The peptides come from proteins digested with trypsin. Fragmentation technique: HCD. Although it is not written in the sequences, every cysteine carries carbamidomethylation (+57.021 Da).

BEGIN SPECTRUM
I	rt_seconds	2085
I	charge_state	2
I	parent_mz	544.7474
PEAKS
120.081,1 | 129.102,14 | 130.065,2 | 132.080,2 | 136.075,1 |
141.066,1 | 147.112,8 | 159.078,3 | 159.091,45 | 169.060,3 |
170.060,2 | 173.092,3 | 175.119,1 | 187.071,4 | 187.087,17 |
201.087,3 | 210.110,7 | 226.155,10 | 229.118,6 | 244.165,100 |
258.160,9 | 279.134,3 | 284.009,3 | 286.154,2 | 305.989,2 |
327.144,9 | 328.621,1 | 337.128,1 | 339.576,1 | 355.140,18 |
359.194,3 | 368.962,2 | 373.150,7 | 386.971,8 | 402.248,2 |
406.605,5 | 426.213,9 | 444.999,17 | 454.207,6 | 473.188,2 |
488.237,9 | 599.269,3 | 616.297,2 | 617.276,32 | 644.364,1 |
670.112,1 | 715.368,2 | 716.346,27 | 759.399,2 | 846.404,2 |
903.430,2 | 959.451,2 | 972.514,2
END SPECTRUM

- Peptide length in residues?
  The peptide has 9 residues.

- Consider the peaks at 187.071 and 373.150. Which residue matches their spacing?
  A difference of 186.079 is observed; it matches tryptophan (W), residue mass 186.079.

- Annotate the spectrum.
  y1 at 147.112 | y2 at 244.165 | y3 at 359.194 | y4 at 488.237 | y5 at 617.276 | y6 at 716.346 | y8 at 959.451 | b2 at 187.071 | b3 at 373.150 | y1-H2O at 129.102 | y2-H2O at 226.155 | y5-H2O at 599.269 | b2-H2O at 169.060 | b3-H2O at 355.140 | b4-H2O at 454.207 | a2 at 159.078 | VE internal at 229.118 | WV-CO internal at 258.160 | WV internal at 286.154 | VEQ[+0.9840]D internal at 473.188 | imm(W) at 159.091

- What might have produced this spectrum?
  EGWVEQ[+0.9840]DPK, very high

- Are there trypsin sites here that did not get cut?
  Missed sites: 0.

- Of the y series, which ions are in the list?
  y1, y2, y3, y4, y5, y6 and y8.